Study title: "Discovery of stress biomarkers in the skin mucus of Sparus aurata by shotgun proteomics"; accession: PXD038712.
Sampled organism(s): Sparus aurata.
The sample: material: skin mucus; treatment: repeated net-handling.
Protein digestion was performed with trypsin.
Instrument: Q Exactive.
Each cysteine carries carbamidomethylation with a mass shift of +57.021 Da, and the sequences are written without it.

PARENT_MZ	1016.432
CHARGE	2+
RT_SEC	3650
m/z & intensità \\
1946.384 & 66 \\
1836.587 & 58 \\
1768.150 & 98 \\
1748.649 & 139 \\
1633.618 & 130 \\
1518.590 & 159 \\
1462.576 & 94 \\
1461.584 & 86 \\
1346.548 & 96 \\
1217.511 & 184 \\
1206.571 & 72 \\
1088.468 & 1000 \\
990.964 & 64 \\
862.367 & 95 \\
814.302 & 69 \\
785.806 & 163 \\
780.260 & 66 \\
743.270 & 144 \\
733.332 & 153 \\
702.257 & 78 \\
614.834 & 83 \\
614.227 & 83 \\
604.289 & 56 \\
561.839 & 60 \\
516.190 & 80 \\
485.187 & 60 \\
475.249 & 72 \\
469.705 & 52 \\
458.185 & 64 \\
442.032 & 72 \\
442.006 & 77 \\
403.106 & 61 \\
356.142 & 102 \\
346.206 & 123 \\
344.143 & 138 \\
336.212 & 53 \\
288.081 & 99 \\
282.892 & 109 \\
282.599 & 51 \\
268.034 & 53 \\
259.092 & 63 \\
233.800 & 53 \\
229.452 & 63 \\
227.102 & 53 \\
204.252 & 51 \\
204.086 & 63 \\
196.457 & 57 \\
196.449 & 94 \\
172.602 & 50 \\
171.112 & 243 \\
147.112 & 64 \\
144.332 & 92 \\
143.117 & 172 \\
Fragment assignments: y1 +K at 147.112, y3 +AQ at 346.206, y4 +E at 475.249, y5 +E at 604.289, y6 +E at 733.332, y7 +E at 862.367, y9 +PE at 1088.468, y10 +E at 1217.511, y11 +E at 1346.548, y12 +D at 1461.584, y13 +G at 1518.590, y14 +D at 1633.618, y15 +D at 1748.649, b2 +GL at 171.112, a2 at 143.117, int(EP) at 227.102, int(EE) at 259.092, int(DDG) at 288.081, int(IDD) at 344.143, int(EEP) at 356.142, int(DDGD) at 403.106, int(EEAQ) at 458.185, int(EEPE) at 485.187, int(PEEEE) at 614.227, int(PEEEEE) at 743.270, y12+i at 1462.576
What it could be:
1) GLIDDGDEEPEEEEEAQK - confident
Calculated monoisotopic mass: 2030.8440 Da
Bond coverage: 14 of 17
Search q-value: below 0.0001
Protein: Transcription elongation factor SPT6 (SUPT6H, A0A671U1N2)
Location: 52-69
Organism: Sparus aurata
Precursor neutral mass: 2030.849 Da
Order not fixed by the main ion series: G1-L2, P10-E11, A16-Q17